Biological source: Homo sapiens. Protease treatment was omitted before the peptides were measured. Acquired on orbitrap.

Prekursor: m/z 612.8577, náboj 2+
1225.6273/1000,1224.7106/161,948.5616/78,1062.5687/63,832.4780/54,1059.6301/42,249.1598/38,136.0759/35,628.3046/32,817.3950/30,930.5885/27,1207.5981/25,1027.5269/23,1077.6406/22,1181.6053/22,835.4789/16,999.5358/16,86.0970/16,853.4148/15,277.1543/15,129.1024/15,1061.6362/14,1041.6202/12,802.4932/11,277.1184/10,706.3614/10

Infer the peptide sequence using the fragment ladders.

The precursor is at m/z 612.8577, its charge is 2+, and its neutral mass is 1223.701 Da.

y series (read from the C-terminus; start 19.018, water plus a proton):
y? 835.4789: +816.4611 = an unresolved gap
y? 948.5616: +113.0827 = L/I
y? 1061.6362: +113.0746 = L/I
What remains between the final y ion and the whole peptide (MH+)? 163.07 = Y

b-ion ladder, read starting at the N-terminus, from a single proton (1.007):
b2 277.1543: +276.1470 = a gap that may be L/I + Y (this step gives no order)
b? 802.4932: +525.3389 = an unresolved gap
b? 930.5885: +128.0953 = K
b? 1059.6301: +129.0416 = E
Interval from the last b ion to the full peptide (MH+ less H2O): 147.07 = F

Across the two ladders, b 802.4932 to the complement of y 835.4789: 412.26 = an unresolved gap

What the steps support is YLL{412.26}KEF; they leave the rest open. Each L may be isoleucine.

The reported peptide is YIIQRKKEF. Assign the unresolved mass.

Gap 412.26 -> QRK (412.255)
Peptide mass: 1223.703 Da (calculated).

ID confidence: 99%
Fragment assignments:
835.4789 → y6
948.5616 → y7
1061.6362 → y8
277.1543 → b2
802.4932 → b6
930.5885 → b7
1059.6301 → b8
277.1184 → y2-H2O
1041.6202 → b8-H2O
249.1598 → a2
1224.7106 → precursor
86.0970 → L/I immonium
136.0759 → Y immonium